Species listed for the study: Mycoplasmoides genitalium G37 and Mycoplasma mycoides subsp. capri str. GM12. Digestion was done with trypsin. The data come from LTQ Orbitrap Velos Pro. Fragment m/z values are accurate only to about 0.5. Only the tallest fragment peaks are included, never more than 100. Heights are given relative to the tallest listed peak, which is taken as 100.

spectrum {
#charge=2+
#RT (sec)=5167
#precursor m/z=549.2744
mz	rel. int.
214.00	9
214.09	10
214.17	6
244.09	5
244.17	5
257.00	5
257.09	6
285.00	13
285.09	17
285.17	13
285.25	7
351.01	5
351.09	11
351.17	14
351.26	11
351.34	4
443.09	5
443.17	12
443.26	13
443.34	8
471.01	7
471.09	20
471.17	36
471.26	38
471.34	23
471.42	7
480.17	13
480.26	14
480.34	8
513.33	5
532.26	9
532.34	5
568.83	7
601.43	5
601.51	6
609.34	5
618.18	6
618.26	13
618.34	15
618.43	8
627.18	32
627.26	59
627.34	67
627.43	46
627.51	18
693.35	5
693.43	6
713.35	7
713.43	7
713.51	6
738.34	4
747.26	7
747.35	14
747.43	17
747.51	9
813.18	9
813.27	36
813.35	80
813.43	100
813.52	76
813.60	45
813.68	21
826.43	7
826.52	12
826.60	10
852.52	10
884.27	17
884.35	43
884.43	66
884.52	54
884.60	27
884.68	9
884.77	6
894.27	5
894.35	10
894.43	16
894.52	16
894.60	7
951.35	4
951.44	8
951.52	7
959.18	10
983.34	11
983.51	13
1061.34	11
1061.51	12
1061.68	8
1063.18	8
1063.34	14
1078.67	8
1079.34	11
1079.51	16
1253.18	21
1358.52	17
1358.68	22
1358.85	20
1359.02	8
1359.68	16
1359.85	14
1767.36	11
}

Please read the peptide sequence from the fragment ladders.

At charge 2+, a precursor m/z of 549.2744 gives a neutral mass of 1096.534 Da.

Reading from the C-terminal end, the y series starts at water plus a proton (19.018):
y? 351.17: +332.15 = residues left unassigned
y? 480.26: +129.09 = E
y? 627.34: +147.08 = F
y? 813.43: +186.09 = W
y? 884.43: +71.00 = A
y? 983.51: +99.08 = V
From the last y ion to the whole peptide (MH+): 114.03 = maybe N, or G + G

b series from the N-terminal end, starting value H+ (1.007):
b? 214.09: +213.08 = a gap consistent with G + R, or N + V
b? 285.09: +71.00 = A
b? 471.26: +186.17 = W
b? 618.34: +147.08 = F
b? 747.43: +129.09 = E
b? 894.43: +147.00 = F
b? 951.44: +57.01 = G
End of the b ladder to MH+ - H2O: 128.09 = K/Q

Reading, N- to C-terminus: [114.03]VAWFEFG(K/Q) (unresolved stretches are given as masses).

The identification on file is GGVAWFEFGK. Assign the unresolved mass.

Gap 114.03 -> GG (114.043)
The peptide's calculated mass is 1096.534 Da.

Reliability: 99%
Peak assignments: 813.43 -> y6, 627.34 -> y5, 884.43 -> y7, 471.26 -> b5, 747.43 -> b7, 285.09 -> b4, 894.43 -> b8, 618.34 -> b6, 351.17 -> y3, 480.26 -> y4, 983.51 -> y8, 443.17 -> y7 2+ or a5, 214.09 -> b3, 951.44 -> b9, 257.09 -> a4, 609.34 -> y5-H2O